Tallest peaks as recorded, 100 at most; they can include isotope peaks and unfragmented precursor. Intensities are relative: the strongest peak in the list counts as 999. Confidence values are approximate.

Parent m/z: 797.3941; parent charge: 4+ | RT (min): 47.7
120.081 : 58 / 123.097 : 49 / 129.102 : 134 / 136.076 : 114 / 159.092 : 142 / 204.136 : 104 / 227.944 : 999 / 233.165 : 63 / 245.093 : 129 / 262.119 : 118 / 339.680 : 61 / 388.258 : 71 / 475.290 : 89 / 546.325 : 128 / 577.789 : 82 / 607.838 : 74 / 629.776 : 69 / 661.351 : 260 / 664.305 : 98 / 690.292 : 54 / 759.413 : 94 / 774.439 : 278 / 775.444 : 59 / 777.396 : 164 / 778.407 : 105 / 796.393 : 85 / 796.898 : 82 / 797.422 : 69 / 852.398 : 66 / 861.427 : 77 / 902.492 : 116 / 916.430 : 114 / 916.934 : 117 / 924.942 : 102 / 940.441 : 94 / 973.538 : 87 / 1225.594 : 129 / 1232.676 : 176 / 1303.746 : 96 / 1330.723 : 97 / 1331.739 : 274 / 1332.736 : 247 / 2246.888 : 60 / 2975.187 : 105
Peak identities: 120.081 = imm. F; 129.102 = y1-H2O; 136.076 = imm. Y; 204.136 = y2; 388.258 = y4; 475.290 = y5; 546.325 = y6; 577.789 = b10^2; 661.351 = y7; 664.305 = b6; 774.439 = y8; 775.444 = y8 isotope; 777.396 = b7; 852.398 = y17-NH3^2; 861.427 = b16-H2O^2; 902.492 = y9; 916.430 = y18-NH3^2; 916.934 = y18-NH3^2 isotope; 924.942 = y18^2; 973.538 = y10; 1225.594 = b11
Match: MKDFAALYVDAIQESGKDC(+57.02)AAQLDASALGK (confidence 0.90)
Formula: C137H220N36O47S2 | Mass error: +3.1 ppm | Explained intensity: 42% | Source protein: Apolipoprotein A-I (Apoa1, G5BQH5) | Measured neutral mass: 3185.547 Da

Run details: Organisms in this study: Mus musculus and Heterocephalus glaber. The sample: extract: in-gel tryptic digest. The proteins had been digested by trypsin. Fragmentation: HCD; instrument: Orbitrap Exploris 480.